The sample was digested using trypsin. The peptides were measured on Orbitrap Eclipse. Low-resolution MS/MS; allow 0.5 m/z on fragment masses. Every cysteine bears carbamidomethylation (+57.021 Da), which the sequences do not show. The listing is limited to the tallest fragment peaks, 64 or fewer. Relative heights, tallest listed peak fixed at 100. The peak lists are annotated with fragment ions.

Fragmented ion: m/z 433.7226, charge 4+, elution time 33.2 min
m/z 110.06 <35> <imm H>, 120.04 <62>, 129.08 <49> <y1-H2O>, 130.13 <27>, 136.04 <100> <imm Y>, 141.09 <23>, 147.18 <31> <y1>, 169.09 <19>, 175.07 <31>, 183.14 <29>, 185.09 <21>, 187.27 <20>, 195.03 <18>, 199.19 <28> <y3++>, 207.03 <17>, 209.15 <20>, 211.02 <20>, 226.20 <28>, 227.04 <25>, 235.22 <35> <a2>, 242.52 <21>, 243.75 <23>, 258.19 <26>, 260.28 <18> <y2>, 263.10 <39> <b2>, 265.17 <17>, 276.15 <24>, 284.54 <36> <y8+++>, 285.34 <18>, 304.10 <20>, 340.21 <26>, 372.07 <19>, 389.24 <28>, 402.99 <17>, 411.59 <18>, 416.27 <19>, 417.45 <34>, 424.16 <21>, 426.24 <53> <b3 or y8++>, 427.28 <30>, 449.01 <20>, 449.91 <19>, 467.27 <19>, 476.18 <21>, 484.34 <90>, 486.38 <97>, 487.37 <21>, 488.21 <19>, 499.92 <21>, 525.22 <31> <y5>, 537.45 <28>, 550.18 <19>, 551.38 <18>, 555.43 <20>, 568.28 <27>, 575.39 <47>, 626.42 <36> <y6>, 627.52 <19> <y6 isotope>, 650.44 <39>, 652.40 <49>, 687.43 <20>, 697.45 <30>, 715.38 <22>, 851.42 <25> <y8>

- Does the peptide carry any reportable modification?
  None.

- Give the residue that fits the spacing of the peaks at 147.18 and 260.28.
  Gap: 113.10 | Match: leucine or isoleucine (L/I) | Residue mass: 113.08

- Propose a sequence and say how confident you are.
  1. VYYASPEAPQTAGHLK (confident, 99%)

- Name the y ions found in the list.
  y1, y2, y3, y5, y6 and y8.

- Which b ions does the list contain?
  b2.

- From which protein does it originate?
  Transmembrane protein (TGME49_311230, A0A125YPQ0), residues 2960 to 2975.